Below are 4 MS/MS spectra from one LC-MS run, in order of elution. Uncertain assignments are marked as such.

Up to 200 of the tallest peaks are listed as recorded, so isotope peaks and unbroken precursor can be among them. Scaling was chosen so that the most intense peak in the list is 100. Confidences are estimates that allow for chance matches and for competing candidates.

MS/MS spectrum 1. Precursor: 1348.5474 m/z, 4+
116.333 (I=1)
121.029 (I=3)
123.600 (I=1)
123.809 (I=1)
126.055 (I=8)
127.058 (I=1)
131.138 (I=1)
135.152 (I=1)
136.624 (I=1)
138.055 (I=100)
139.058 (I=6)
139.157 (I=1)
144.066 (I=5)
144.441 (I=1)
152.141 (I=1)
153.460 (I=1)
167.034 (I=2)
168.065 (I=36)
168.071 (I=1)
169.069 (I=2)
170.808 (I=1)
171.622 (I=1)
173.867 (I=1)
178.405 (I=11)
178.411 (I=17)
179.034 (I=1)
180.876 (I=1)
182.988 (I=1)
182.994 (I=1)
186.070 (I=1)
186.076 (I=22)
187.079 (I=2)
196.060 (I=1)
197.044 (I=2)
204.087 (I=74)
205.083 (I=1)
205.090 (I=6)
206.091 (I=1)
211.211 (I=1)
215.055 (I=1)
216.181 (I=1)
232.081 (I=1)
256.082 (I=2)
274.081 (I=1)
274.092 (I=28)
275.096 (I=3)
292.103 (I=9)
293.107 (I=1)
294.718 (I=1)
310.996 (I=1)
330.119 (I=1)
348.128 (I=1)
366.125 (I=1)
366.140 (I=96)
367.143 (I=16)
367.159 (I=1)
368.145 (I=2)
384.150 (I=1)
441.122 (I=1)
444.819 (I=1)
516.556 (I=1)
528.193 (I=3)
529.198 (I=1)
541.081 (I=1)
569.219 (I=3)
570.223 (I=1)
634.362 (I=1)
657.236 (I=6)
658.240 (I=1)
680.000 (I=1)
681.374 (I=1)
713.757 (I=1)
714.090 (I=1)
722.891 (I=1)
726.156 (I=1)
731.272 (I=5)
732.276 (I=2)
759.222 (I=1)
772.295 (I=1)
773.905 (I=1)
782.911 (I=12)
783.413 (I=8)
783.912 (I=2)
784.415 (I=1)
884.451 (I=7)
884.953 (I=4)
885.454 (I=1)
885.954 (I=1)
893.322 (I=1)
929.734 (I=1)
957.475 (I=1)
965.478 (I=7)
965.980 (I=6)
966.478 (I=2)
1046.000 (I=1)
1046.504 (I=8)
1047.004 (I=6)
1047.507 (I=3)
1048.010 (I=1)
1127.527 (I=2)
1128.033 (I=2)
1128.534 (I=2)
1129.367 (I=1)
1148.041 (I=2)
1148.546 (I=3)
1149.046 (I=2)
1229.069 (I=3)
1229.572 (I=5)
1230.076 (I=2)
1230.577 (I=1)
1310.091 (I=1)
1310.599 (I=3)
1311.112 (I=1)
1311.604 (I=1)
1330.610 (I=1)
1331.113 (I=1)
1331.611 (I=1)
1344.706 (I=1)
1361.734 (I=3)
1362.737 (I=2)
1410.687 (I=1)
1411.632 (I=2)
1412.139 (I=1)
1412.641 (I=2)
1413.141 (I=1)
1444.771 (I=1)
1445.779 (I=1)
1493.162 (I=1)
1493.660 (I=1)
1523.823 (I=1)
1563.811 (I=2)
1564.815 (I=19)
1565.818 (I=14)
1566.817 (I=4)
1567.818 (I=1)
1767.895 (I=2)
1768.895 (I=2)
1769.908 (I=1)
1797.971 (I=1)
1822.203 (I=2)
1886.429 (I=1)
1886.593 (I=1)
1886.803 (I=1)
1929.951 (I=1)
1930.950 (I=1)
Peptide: no peptide assigned
Neutral mass: 5390.160 Da

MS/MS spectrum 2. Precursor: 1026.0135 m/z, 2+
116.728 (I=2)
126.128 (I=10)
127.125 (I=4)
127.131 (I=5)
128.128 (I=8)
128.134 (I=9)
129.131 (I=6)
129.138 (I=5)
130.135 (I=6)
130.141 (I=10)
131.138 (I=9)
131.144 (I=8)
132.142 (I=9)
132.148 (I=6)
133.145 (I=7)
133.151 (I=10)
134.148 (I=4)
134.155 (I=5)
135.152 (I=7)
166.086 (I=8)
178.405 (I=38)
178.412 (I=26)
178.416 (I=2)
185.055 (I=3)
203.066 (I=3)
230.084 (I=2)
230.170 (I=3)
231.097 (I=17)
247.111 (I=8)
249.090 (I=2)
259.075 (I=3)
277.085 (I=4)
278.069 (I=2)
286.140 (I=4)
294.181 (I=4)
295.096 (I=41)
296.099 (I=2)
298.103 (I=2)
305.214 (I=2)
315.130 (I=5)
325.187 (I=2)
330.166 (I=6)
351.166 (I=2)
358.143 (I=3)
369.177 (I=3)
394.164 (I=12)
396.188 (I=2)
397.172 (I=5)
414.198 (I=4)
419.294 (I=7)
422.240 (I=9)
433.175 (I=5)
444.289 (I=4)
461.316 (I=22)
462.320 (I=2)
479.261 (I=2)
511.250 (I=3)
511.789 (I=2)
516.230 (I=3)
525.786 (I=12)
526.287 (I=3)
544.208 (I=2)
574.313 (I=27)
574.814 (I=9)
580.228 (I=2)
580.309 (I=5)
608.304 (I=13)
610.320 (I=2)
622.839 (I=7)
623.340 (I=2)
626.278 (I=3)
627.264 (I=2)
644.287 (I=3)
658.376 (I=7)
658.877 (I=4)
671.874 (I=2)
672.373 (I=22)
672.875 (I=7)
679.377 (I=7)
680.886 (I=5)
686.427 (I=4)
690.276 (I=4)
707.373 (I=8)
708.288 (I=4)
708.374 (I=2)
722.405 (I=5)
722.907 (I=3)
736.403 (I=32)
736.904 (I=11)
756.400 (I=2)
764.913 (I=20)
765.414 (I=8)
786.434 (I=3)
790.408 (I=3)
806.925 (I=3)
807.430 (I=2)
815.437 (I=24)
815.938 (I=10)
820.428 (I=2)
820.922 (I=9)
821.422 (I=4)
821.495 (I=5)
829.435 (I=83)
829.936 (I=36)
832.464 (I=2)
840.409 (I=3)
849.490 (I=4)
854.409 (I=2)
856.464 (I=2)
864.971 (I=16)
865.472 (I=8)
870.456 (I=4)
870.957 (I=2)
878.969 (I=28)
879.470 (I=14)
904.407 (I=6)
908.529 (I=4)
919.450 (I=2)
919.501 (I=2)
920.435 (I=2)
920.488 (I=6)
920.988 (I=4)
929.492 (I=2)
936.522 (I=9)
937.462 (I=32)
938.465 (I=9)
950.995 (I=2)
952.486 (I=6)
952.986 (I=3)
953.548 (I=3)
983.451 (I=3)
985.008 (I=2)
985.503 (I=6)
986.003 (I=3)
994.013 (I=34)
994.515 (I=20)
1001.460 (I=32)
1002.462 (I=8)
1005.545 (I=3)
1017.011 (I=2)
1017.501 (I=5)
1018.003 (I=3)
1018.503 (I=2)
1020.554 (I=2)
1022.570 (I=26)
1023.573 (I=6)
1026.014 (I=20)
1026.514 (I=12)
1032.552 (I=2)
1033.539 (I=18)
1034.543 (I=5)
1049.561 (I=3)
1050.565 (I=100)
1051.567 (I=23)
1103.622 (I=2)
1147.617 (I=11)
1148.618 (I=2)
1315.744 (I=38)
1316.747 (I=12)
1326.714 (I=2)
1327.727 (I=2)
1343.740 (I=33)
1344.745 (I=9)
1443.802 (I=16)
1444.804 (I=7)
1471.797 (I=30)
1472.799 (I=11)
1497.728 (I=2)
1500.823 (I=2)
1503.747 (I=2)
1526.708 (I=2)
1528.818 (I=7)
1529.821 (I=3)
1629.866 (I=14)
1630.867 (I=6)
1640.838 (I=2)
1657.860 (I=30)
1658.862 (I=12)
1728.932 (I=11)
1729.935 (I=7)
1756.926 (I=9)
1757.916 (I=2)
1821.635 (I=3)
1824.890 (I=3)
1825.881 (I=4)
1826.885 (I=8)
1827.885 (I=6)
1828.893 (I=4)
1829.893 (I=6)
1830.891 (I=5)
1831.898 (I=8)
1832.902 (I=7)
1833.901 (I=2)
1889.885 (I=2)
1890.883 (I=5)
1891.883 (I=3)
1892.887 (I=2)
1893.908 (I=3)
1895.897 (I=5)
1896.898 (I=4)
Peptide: unassigned
Neutral mass: 2050.012 Da

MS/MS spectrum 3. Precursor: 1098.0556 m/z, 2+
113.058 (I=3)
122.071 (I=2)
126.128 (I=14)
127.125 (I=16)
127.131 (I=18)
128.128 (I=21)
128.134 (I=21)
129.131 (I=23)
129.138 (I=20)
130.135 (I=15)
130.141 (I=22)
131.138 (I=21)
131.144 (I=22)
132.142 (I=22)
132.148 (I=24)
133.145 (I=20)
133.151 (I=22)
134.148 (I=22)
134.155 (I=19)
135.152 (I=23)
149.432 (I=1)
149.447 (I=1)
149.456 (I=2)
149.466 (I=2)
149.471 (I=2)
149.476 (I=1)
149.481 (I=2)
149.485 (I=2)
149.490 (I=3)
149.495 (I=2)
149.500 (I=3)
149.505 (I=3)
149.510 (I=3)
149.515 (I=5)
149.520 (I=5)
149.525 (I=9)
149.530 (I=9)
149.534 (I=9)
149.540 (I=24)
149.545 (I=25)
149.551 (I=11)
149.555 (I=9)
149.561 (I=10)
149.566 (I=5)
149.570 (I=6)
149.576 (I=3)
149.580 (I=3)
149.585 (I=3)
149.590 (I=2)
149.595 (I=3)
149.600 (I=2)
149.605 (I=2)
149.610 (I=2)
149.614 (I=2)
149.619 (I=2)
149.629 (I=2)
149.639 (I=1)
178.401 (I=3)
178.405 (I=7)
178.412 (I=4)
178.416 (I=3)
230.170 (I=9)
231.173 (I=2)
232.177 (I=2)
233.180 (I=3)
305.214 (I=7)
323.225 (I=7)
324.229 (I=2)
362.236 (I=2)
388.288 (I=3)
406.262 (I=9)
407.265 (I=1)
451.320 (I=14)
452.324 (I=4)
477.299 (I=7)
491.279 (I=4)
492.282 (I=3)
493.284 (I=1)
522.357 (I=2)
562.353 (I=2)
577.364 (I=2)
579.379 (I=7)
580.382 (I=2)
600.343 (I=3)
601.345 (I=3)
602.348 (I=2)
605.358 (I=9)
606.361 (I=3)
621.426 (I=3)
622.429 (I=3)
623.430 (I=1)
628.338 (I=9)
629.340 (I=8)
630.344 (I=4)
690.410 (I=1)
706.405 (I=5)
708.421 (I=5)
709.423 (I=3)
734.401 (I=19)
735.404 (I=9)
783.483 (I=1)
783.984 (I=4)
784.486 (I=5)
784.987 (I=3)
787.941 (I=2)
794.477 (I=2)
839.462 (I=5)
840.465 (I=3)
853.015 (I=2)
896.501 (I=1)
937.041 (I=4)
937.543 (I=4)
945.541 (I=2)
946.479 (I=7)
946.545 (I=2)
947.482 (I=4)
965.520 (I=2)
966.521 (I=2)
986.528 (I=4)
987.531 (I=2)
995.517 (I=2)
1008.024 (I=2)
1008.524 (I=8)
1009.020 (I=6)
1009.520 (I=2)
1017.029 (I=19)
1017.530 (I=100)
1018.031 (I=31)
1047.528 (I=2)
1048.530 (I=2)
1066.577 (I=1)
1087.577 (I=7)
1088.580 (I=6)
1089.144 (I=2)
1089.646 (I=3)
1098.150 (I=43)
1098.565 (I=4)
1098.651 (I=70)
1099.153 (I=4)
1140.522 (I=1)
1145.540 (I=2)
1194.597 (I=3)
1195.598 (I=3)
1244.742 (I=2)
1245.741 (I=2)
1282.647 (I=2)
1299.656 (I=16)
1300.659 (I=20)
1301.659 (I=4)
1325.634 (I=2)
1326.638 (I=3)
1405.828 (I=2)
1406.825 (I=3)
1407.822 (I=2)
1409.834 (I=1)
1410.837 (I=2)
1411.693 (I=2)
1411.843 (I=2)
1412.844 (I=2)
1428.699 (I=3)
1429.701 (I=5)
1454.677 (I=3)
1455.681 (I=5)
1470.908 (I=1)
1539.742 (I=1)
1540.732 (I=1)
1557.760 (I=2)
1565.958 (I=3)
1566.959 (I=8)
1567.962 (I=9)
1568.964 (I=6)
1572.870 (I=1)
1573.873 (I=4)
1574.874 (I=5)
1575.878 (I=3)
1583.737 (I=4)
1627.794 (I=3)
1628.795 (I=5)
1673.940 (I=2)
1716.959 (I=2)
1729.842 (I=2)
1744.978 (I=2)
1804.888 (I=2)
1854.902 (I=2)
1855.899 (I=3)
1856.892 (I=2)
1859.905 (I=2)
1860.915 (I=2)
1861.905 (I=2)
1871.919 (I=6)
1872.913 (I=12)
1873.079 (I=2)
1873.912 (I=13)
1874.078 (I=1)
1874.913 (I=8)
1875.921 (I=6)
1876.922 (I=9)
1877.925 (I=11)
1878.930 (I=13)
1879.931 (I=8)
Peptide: unknown
Neutral mass: 2194.097 Da

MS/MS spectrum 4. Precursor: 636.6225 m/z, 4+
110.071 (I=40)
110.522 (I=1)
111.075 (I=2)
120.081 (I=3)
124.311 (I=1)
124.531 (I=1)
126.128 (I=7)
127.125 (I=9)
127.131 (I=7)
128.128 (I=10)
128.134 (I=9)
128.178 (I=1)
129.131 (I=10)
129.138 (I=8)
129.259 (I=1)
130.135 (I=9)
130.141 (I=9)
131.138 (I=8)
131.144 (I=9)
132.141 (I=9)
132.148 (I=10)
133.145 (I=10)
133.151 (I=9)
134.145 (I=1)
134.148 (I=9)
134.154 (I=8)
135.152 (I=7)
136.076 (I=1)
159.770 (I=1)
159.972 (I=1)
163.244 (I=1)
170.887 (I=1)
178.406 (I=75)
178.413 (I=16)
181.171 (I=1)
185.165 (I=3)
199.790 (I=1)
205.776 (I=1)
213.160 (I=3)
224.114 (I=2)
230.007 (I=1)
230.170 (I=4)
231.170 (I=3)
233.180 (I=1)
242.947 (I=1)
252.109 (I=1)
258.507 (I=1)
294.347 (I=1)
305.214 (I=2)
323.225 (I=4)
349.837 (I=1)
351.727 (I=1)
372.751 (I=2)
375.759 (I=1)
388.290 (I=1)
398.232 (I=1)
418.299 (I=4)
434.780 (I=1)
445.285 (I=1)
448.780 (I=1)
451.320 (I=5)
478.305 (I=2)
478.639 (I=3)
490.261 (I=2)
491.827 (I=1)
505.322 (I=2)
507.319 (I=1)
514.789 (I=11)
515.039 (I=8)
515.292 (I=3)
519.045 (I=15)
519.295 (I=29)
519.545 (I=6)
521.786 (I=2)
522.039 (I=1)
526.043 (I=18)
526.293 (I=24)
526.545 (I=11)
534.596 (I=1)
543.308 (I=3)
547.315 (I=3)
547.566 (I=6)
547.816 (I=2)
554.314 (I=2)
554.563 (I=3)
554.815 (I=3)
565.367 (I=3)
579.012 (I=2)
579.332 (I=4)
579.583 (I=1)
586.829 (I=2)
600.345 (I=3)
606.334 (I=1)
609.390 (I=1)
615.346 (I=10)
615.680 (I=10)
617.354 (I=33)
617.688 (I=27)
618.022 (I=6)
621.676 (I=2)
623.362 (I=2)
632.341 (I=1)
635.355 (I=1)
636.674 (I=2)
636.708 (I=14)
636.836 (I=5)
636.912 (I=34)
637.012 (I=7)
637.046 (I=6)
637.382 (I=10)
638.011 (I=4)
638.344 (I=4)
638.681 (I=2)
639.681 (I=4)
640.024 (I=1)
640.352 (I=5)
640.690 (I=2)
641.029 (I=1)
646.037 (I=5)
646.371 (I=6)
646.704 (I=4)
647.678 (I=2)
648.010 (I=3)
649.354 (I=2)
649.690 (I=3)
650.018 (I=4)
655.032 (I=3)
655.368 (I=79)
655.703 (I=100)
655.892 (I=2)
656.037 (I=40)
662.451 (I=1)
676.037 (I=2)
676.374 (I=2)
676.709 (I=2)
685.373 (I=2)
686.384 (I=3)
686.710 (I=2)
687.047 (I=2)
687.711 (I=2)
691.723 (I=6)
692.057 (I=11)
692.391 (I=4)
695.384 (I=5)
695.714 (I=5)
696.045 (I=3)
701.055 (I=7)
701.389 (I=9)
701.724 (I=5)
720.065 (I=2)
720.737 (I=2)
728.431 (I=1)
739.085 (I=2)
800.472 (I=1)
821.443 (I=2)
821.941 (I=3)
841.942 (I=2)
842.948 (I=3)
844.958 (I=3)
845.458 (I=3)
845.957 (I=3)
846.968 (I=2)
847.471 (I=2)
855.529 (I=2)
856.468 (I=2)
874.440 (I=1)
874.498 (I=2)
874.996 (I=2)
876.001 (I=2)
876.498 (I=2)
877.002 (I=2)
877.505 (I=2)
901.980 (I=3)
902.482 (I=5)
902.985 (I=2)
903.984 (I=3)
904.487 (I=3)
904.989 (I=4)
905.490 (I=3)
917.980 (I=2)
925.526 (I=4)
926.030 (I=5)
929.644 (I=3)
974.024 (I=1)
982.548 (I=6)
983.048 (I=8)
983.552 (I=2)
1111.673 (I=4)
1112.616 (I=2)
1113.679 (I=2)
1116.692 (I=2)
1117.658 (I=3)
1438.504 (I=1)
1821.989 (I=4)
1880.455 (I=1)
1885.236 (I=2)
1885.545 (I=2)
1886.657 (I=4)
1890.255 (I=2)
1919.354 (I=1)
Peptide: no reliable match
Neutral mass: 2542.461 Da

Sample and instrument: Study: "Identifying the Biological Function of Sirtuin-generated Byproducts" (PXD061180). Organism(s): Homo sapiens. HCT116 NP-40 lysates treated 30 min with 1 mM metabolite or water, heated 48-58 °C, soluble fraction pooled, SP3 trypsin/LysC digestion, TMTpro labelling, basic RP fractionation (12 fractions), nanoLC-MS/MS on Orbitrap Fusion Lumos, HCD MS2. Sample details: strain: HCT116; material: cell lysate; extract: soluble fraction after 48-58 °C heat gradient; multiplexed treatments: water control, O-acetyl-ADP-ribose, ADP-ribose, nicotinamide, NAD, AMP (1 mM each). The proteins had been digested by trypsin. Spectra were acquired by HCD fragmentation; the instrument was Orbitrap Fusion Lumos.